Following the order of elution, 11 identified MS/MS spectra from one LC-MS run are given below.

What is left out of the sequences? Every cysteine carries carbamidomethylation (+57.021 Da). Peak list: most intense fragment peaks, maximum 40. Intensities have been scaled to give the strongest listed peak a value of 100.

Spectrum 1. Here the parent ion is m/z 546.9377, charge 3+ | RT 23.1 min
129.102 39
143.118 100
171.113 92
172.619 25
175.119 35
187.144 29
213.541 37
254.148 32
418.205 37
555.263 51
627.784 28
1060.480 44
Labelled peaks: 175.119: y1 +R, 418.205: y3 +NE, 555.263: y4 +H, 1060.480: y8, 627.784: y10 2+ +GH, 171.113: b2 +VA, 254.148: b3-H2O, 143.118: a2
Candidate peptides: {"VATLGHDDFKHNER": "90%"}

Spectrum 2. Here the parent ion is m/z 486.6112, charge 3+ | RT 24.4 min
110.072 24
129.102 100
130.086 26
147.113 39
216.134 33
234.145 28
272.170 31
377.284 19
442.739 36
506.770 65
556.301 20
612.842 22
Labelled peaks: 147.113: y1 +K, 234.145: y2 +S, 442.739: b7 2+, 506.770: b8 2+ +Q, 556.301: b9 2+ +V, 612.842: b10 2+ +L, 129.102: y1-H2O, 130.086: y1-NH3, 216.134: y2-H2O
Candidate peptides: {"TRRLNQDQVLSK": "90%"}

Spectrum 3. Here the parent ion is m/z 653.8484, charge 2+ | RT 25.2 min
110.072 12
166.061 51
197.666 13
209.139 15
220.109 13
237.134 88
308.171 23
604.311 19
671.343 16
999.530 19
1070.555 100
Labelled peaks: 671.343: y7, 1070.555: y11, 604.311: y12 2+ +H, 237.134: b2 +VH, 308.171: b3 +A, 209.139: a2, 110.072: immonium H
Candidate peptides: {"VHASQLGPGEGVR": "90%"}

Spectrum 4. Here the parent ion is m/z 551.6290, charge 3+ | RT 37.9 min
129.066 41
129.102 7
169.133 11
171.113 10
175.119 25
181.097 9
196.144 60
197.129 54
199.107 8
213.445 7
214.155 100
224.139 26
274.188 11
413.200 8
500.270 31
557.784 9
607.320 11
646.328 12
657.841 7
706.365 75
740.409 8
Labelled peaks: 175.119: y1 +R, 740.409: y7, 500.270: y10 2+ +TSA, 557.784: y11 2+ +D, 607.320: y12 2+ +V, 657.841: y13 2+ +T, 706.365: y14 2+ +P, 224.139: b2-H2O, 214.155: a2, 171.113: internal PT-CO, 181.097: internal PT-H2O, 199.107: internal PT, 413.200: internal PTVD
Candidate peptides: {"QIPTVDTSAPAPGSRR": "90%"}

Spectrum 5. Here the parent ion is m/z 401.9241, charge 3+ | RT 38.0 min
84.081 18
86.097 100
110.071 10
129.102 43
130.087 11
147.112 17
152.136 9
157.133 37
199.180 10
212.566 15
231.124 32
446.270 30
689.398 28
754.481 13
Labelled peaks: 147.112: y1 +K, 754.481: y7, 446.270: y8 2+ +H, 129.102: y1-H2O, 130.087: y1-NH3, 157.133: a2, 84.081: immonium K-NH3, 86.097: immonium L/I, 110.071: immonium H
Candidate peptides: {"LAKHPNILAVK": "90%"}

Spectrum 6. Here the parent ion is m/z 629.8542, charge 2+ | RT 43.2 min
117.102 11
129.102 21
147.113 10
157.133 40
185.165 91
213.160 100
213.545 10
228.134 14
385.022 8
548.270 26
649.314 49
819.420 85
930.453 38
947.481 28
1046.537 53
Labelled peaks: 147.113: y1 +K, 548.270: y6, 649.314: y7 +T, 819.420: y9 +GI, 947.481: y10 +Q, 213.160: b2 +VI, 129.102: y1-H2O, 930.453: y10-NH3, 185.165: a2, 228.134: internal VQ
Candidate peptides: {"VIVQGITGGEGTK": "99%"}

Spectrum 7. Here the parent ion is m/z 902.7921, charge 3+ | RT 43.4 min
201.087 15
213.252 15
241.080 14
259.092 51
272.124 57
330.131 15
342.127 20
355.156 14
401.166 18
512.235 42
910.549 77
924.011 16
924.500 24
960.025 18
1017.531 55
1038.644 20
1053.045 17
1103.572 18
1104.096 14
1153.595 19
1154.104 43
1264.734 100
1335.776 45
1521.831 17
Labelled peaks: 910.549: y9, 1038.644: y10 +K, 1264.734: y12 +PE, 1335.776: y13 +A, 1521.831: y15 +AD, 924.011: y18 2+ +PVE, 1153.595: y23 2+, 272.124: b3 +AAE, 401.166: b4 +E, 201.087: internal AE, 241.080: internal EE-H2O, 259.092: internal EE, 330.131: internal AEE, 512.235: internal PVEAD, 1154.104: y23 2+ isotope
Candidate peptides: {"AAEETTADAPVEADAPEKPAPLSAAKR": "90%"}

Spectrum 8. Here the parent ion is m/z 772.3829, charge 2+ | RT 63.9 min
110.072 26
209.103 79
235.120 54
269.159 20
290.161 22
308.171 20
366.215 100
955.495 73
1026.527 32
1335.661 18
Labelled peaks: 269.159: y2 +HL, 366.215: y3 +P, 1335.661: y12, 209.103: b2 +HA, 308.171: b3 +V, 290.161: b3-H2O, 235.120: internal PH, 110.072: immonium H
Candidate peptides: {"HAVYYTASEGVPHL": "90%"}

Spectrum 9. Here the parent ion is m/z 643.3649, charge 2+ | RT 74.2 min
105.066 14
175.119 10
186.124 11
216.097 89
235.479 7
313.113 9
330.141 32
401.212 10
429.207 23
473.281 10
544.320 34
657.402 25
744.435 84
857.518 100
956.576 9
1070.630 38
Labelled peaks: 175.119: y1 +R, 473.281: y4 +AQV, 544.320: y5 +A, 657.402: y6 +L, 744.435: y7 +S, 857.518: y8 +L, 1070.630: y10 +NV, 216.097: b2 +SQ, 330.141: b3 +N, 429.207: b4 +V, 313.113: b3-NH3, 401.212: a4
Candidate peptides: {"SQNVLSLAAQVR": "99%"}

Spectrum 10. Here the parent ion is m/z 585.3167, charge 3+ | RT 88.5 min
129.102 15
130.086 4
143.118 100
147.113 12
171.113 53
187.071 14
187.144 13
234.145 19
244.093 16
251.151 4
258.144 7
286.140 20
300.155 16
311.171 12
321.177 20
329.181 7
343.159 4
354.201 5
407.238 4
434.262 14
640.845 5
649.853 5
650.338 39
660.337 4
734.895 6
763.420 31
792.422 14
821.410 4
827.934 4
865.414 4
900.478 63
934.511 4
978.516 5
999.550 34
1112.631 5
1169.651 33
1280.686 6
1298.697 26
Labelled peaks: 147.113: y1 +K, 234.145: y2 +S, 321.177: y3 +S, 434.262: y4 +L, 650.338: y6 +SE, 763.420: y7 +I, 900.478: y8 +H, 999.550: y9 +V, 1112.631: y10 +L, 1169.651: y11 +G, 1298.697: y12 +E, 649.853: y12 2+, 792.422: y15 2+ +DGI, 827.934: y16 2+ +A, 171.113: b2 +VA, 286.140: b3 +D, 343.159: b4 +G, 129.102: y1-H2O, 130.086: y1-NH3, 1280.686: y12-H2O, 640.845: y12-H2O 2+, 143.118: a2, 258.144: a3, 187.071: internal AD, 244.093: internal ADG, 251.151: internal HI, 300.155: internal GIE, 407.238: internal GLVH
Candidate peptides: {"VADGIEGLVHISELSSK": "99%"}

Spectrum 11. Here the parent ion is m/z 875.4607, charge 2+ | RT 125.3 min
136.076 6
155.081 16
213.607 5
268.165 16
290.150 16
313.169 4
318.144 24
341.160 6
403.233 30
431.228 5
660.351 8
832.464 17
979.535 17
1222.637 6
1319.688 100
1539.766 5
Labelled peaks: 832.464: y7, 979.535: y8 +F, 1222.637: y10 +GW, 1319.688: y11 +P, 660.351: y11 2+, 1539.766: y13 +GY, 268.165: b3 +LPG, 431.228: b4 +Y, 403.233: a4, 155.081: internal PG, 318.144: internal PGY, 341.160: internal PGW, 136.076: immonium Y
Candidate peptides: {"LPGYPGWFWTVTVAR": "90%"}

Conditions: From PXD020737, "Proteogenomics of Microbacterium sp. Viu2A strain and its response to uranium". The sample is from Microbacterium sp. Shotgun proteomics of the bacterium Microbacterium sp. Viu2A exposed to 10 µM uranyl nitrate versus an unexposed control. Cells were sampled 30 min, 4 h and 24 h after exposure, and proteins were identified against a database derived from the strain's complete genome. Experimental condition: strain: Viu2A. Proteins were proteolysed with trypsin. Which instrument? Q Exactive HF.